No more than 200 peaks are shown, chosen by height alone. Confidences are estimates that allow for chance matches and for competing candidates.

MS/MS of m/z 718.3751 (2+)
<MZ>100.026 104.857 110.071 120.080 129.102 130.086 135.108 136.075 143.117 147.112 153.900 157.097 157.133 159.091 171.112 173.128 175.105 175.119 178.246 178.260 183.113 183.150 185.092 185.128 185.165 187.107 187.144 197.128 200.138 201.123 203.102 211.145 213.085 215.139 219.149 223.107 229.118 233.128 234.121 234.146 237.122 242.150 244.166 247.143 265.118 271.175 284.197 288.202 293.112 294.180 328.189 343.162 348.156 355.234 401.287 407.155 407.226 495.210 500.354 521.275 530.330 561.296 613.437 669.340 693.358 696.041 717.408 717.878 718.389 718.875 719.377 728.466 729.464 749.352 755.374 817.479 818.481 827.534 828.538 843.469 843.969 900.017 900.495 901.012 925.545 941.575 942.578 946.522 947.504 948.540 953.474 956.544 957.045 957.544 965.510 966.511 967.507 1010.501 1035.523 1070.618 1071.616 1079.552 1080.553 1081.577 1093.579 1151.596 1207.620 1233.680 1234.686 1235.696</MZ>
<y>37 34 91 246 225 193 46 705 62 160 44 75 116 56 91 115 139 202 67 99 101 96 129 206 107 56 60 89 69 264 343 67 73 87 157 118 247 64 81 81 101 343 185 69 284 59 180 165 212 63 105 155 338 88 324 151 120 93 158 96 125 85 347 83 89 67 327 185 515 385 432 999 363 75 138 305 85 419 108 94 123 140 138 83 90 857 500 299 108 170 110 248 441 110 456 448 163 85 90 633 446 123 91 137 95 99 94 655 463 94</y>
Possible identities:
  IDNFESSIIEIR | 90%
Modified residues: none | Molecular formula: C63H102N16O22 | Calculated mass: 1434.7355 Da | Mass error: +0.1 ppm | Intensity explained: 11% | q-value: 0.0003
Fragment assignments:
* 175.119 = y1
* 288.202 = y2
* 530.330 = y4
* 817.479 = y7
* 946.522 = y8
* 1093.579 = y9
* 1207.620 = y10
* 229.118 = b2
* 343.162 = b3
* 271.175 = y2-NH3
* 201.123 = a2
* 120.080 = imm F
* 818.481 = y7 isotope
Another precursor seems to contribute: TTYENVDLVLIR/2 at m/z 718.39, with b2 203.102, y3 401.287, b4 495.210, y4 500.354, y5 613.437, y6 728.466, y7 827.534, y8 941.575, y9 1070.618, y10 1233.680

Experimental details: Sample conditions: organism: Saccharomyces cerevisiae. The digesting enzyme was trypsin. MS/MS fragmentation: HCD.